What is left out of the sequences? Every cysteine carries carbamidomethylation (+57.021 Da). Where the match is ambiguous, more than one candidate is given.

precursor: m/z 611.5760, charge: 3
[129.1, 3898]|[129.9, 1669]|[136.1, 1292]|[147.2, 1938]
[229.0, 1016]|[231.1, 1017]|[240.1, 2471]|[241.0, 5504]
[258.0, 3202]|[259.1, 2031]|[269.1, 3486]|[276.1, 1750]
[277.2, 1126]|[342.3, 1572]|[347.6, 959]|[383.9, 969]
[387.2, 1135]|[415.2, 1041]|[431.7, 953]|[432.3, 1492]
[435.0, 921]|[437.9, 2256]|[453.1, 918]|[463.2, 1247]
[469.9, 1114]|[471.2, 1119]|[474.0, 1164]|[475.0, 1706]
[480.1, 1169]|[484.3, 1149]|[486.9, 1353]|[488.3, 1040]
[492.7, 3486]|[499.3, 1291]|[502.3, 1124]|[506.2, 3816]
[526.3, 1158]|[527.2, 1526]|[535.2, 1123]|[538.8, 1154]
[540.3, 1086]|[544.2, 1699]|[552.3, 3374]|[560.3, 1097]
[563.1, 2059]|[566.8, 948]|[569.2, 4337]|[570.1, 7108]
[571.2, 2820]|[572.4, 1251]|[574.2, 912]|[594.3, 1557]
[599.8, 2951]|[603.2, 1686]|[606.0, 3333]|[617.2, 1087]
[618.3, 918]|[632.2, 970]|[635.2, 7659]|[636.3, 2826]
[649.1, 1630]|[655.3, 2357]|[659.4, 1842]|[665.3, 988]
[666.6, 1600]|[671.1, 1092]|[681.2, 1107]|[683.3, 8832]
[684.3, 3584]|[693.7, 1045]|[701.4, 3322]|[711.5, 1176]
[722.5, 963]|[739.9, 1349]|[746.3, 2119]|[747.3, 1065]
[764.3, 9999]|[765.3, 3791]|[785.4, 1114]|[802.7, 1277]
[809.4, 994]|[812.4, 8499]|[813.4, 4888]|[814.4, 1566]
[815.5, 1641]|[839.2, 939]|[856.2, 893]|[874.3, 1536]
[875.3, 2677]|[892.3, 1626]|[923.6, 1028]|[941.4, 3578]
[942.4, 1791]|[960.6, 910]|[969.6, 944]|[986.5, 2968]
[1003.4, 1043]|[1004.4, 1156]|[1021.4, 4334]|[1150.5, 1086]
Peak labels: 147.2 y1 +K; 276.1 y2 +E; 506.2 y4 +DD; 635.2 y5 +E; 764.3 y6 +E; 892.3 y7 +Q; 1021.4 y8 +E; 1150.5 y9 +E; 269.1 b2 +MH; 570.1 b5 +DGE; 683.3 b6 +L; 342.3 b6²⁺; 812.4 b7 +E; 941.4 b8 +E; 471.2 b8²⁺; 535.2 b9²⁺ +Q; 599.8 b10²⁺ +E; 129.1 y1-H2O; 746.3 y6-H2O; 665.3 b6-H2O; 241.0 a2; 655.3 a6 or b11-H2O²⁺; 571.2 b5 isotope; 636.3 y5 isotope; 684.3 b6 isotope; 765.3 y6 isotope; 813.4 b7 isotope; 942.4 b8 isotope
Top hit: MHDGELEEQEEDDEK (prob. 0.99)
Modified residues: none
Error: +0.4 ppm
Intensity explained: 49%
Backbone bonds with an ion: 10 of 14
Protein match: Midasin (MDN1, Q9NU22)
Position in protein: 4737-4751
Protein's organism: Homo sapiens

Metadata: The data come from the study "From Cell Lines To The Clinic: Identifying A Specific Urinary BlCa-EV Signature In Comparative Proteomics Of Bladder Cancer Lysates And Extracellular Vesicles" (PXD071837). Source organism: Homo sapiens. The peptides come from proteins digested with trypsin. MS2 spectra: HCD, acquired on Orbitrap Eclipse. MS2 resolution: low (0.5 m/z tolerance).